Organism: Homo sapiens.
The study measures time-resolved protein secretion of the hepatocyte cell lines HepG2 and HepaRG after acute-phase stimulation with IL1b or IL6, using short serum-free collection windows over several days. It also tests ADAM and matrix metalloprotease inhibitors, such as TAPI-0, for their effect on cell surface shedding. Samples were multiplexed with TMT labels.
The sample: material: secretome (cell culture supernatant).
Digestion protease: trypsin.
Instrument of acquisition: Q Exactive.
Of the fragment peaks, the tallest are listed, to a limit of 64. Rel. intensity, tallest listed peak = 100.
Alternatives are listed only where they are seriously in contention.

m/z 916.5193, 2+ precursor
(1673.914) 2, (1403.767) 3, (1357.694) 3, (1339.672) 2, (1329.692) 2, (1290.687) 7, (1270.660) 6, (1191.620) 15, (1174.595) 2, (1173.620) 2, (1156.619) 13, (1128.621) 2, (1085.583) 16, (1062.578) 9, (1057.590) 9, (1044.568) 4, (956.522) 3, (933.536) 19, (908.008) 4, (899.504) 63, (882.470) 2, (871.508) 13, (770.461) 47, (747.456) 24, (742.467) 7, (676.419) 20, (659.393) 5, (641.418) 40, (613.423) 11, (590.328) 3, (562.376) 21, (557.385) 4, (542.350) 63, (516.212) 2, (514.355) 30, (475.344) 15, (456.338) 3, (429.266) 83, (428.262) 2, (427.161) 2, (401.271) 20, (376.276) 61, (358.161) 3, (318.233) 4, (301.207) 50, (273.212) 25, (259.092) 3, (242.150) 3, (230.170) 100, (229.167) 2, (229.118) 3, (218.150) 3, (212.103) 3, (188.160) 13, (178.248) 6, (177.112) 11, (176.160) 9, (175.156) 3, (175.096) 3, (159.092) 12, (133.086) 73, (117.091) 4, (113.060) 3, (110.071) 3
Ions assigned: y1 376.276 | y2 475.344 | y3 562.376 | y4 676.419 | y5 747.456 | y6 933.536 | y7 1062.578 | y8 1191.620 | y9 1290.687 | y10 1403.767 | b1 301.207 | b2 429.266 | b3 542.350 | b4 641.418 | b5 770.461 | b6 899.504 | b7 1085.583 | b8 1156.619 | b9 1270.660 | b10 1357.694 | y4-NH3 659.393 | y7-H2O 1044.568 | y8-H2O 1173.620 | y8-NH3 1174.595 | b6-NH3 882.470 | a1 273.212 | a2 401.271 | a3 514.355 | a4 613.423 | a5 742.467 | a6 871.508 | a7 1057.590 | a8 1128.621 | a10 1329.692 | precursor-NH3^2 908.008 | internal VE 229.118 | internal QL 242.150 | internal EE 259.092 | internal VEE 358.161 | internal EEWA 516.212 | imm. W 159.092 | tag ion 230.170
Leading candidate: (tmt)-AQLVEEWANSVK(tmt)
Reliability: almost certain
Not ruled out: n/a
Mods: a TMT 6/10/11-plex tag on the N-terminus and a TMT 6/10/11-plex tag on K12; Elemental formula: C77[13C]8H136N18[15N]2O24; Monoisotopic mass: 1831.0245 Da; Precursor mass error: -0.3 ppm; Explained intensity: 84%; Cleavages seen: 11 of 11; Protein: Neuroserpin (SERPINI1, Q99574); Protein positions: 273-284; Order not fixed by the main ion series: none